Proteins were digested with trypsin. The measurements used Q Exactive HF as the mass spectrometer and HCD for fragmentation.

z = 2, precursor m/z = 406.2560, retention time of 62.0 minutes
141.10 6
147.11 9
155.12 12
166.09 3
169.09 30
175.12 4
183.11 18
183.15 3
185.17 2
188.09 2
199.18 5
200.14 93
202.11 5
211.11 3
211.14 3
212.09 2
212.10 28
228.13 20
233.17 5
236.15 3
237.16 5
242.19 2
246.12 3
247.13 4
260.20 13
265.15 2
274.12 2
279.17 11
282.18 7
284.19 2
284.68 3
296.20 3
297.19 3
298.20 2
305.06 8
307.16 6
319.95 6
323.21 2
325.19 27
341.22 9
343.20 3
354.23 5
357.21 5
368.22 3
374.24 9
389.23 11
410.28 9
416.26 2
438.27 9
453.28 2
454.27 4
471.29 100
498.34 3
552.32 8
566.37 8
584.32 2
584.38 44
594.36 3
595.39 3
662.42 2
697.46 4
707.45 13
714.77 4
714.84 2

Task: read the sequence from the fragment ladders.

Converting the precursor at m/z 406.2560 (2+) to neutral mass gives 810.497 Da.

For the y series, read from the C-terminus and start from water plus a proton (19.018):
y1 147.11: +128.09 = K
y2 260.20: +113.09 = L/I
y3 374.24: +114.04 = N
y4 471.29: +97.05 = P
y5 584.38: +113.09 = L/I
y6 697.46: +113.08 = L/I
Delta mass, final y ion to intact peptide (MH+): 114.04 = N

For the b series, read from the N-terminus and start from a proton (1.007):
b2 228.13: +227.12 = a gap that could be A + R, or L/I + N, or Q + V
b3 341.22: +113.09 = L/I
b4 438.27: +97.05 = P
b5 552.32: +114.05 = N
From the final b ion to the full peptide (MH+, water subtracted): 241.17 = a gap that could be K + L/I

Matched to NLLPNIK, 810.496 Da calc. Note that the steps do not separate L from I.

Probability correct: 99%
Fragment ions: 147.11: y_1 | 183.15: internal LP-CO | 200.14: a_2 | 211.11: b_2-NH3 | 211.14: internal LP | 212.10: internal PN | 228.13: b_2 | 236.15: y_4++ | 242.19: y_2-H2O | 260.20: y_2 | 323.21: b_3-H2O | 325.19: internal LPN | 341.22: b_3 | 357.21: y_3-NH3 | 374.24: y_3 | 410.28: a_4 | 438.27: b_4 | 453.28: y_4-H2O | 454.27: y_4-NH3 | 471.29: y_4 | 552.32: b_5 | 584.38: y_5 | 697.46: y_6